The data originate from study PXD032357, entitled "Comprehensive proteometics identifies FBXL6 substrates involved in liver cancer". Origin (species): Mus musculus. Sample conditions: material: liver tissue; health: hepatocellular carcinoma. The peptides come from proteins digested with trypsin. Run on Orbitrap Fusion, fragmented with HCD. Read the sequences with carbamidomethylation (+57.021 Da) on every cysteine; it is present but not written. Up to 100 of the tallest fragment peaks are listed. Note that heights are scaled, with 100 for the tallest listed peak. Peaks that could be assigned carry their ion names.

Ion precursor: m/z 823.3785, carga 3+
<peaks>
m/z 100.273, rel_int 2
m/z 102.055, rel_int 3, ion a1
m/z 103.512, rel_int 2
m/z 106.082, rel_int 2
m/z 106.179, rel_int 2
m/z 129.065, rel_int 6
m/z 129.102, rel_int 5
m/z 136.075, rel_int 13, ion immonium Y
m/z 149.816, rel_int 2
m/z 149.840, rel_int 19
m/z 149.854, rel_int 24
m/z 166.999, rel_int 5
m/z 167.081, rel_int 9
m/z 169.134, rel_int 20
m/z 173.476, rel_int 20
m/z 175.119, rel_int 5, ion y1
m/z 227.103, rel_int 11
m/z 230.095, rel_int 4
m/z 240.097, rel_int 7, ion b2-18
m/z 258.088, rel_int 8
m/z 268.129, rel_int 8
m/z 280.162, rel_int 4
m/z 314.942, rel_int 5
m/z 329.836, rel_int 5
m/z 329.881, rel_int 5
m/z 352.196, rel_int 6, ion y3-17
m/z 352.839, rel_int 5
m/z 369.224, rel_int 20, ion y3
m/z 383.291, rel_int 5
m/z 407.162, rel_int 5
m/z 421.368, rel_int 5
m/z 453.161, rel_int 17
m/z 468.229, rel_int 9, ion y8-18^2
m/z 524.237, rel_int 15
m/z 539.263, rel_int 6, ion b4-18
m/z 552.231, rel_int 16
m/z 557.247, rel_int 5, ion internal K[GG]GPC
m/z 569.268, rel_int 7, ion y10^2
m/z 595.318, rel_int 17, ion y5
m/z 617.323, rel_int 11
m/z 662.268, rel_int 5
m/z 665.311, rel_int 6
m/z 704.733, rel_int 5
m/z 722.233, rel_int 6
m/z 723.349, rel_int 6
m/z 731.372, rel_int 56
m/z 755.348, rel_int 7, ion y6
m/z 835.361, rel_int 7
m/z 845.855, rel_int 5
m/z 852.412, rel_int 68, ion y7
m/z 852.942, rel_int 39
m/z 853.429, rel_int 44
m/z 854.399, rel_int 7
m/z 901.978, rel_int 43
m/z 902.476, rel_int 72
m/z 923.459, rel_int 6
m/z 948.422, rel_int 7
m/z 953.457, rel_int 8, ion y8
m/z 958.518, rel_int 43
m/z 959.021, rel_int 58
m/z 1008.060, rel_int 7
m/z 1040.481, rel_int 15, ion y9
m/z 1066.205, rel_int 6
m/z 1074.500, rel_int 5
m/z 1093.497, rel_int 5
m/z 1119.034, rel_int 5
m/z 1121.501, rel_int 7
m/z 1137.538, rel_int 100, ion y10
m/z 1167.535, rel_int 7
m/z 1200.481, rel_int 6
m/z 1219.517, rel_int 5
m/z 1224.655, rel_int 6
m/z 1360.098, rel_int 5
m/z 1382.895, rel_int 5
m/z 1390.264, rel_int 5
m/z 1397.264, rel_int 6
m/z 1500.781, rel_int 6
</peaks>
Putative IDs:
1. EQGK[GG]GPCPSYLPSTPCPEPPR [fairly high, 90%]
Theoretical neutral mass: 2467.1260 Da; Mass error: -5.0 ppm; Share of listed intensity explained: 28%; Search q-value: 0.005; Observed mass: 2467.114 Da